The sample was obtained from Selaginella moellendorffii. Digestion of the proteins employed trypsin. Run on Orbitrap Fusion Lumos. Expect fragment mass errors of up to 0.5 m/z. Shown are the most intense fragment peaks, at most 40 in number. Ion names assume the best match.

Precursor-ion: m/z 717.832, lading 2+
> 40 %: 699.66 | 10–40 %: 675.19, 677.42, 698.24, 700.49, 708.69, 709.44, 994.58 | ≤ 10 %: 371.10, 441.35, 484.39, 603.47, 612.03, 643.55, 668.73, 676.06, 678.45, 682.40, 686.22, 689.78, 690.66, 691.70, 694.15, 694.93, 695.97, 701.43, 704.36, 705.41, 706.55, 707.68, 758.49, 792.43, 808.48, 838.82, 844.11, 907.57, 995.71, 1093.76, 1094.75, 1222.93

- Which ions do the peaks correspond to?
  * 441.35 = b4
* 612.03 = y11^2+
* 643.55 = b6
* 677.42 = y6
* 678.45 = y6 isotope
* 758.49 = b7
* 792.43 = y7
* 907.57 = y8
* 994.58 = y9
* 995.71 = y9 isotope
* 1093.76 = y10
* 1094.75 = y10 isotope

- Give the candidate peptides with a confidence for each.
  1. IVEVSDDPGNSM(ox)R [0.99]

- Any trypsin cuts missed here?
  No, none.

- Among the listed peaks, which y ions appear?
  y6, y7, y8, y9, y10 and y11.